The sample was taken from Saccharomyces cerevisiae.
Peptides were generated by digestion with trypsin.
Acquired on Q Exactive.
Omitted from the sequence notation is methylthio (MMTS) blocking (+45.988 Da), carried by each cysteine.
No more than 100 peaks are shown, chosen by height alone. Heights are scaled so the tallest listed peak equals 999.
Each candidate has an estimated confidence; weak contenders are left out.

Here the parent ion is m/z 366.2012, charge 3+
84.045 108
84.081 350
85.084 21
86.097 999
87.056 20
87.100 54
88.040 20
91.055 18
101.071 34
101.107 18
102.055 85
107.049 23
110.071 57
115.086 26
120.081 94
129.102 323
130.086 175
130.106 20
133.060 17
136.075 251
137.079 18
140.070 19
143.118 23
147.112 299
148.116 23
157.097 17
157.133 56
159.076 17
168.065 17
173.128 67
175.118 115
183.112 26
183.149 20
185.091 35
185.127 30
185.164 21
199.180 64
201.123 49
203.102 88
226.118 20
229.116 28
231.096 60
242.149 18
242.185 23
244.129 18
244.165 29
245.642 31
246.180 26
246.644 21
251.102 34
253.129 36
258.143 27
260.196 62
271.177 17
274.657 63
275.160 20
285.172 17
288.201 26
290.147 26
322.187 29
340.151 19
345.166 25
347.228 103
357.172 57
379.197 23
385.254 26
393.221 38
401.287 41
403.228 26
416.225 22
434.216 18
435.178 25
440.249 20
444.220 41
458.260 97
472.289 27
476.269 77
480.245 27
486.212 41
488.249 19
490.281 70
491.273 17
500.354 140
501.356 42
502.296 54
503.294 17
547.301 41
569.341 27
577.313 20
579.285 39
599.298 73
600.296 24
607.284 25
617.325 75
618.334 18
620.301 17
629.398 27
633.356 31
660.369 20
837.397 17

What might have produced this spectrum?
LKDYTESLK
Match probability: 0.99

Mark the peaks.
147.112 (y1), 260.196 (y2), 347.228 (y3), 476.269 (y4), 577.313 (y5), 242.185 (b2), 837.397 (b7), 129.102 (y1-H2O), 130.086 (y1-NH3), 458.260 (y4-H2O), 84.045 (imm. E-H2O), 84.081 (imm. K-NH3), 86.097 (imm. L/I), 88.040 (imm. D), 101.107 (imm. K), 102.055 (imm. E), 136.075 (imm. Y), 85.084 (imm. K-NH3 iso1), 87.100 (imm. L/I iso1), 130.106 (y1-H2O iso1), 137.079 (imm. Y iso1), 148.116 (y1 iso1)

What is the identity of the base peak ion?
Peak at m/z 86.097, assigned imm. L/I: the immonium ion of leucine or isoleucine.

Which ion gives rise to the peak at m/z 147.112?
The m/z 147.112 peak is y1, meaning the last residue (K), charge 1+.

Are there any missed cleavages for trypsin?
Yes; the enzyme missed 1, after K2.